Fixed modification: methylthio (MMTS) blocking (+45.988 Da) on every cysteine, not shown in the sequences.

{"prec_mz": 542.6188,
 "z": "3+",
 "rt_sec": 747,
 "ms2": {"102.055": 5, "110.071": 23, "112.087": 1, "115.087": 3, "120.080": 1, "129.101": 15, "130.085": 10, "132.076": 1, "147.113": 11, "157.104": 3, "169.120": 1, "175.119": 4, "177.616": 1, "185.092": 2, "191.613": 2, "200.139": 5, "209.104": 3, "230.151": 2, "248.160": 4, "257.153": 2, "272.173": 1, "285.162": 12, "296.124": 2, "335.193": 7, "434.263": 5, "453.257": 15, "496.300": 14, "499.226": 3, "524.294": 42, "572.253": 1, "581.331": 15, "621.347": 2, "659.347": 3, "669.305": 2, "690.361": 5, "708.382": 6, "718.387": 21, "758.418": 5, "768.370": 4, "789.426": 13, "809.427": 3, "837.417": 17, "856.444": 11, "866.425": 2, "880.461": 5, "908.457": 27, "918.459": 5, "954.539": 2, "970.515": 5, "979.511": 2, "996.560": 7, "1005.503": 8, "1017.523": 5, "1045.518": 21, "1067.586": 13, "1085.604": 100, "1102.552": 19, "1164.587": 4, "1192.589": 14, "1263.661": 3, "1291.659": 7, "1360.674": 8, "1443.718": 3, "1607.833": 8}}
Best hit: RQPAAPSEAHFVSTK (prob. 99%)
Mods: none
Molecular formula: C71H112N22O22
Precursor error: +1.5 ppm
Bonds covered: 12 of 14
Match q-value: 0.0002
Interpreted peaks: {"immonium E": 102.055, "immonium H": 110.071, "immonium R-17": 112.087, "immonium F": 120.080, "y1-18": 129.101, "y1-17": 130.085, "y1": 147.113, "int PS": 185.092, "b3(2+)": 191.613, "int AH": 209.104, "y2-18": 230.151, "y2": 248.160, "y3": 335.193, "y4": 434.263, "b4": 453.257, "a5": 496.300, "b5": 524.294, "y5": 581.331, "b6": 621.347, "b7-18": 690.361, "b7": 708.382, "y6": 718.387, "y7": 789.426, "a8": 809.427, "b8": 837.417, "a9": 880.461, "b9": 908.457, "y8": 918.459, "y9": 1005.503, "a10": 1017.523, "b10": 1045.518, "y10": 1102.552, "a11": 1164.587, "b11": 1192.589, "a12": 1263.661, "b12": 1291.659, "b13-18": 1360.674}

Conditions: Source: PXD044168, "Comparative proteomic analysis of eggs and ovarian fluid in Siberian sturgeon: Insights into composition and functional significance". The sample derives from Acipenser baerii. The digesting enzyme was trypsin. Spectrometer: Orbitrap Exploris 480.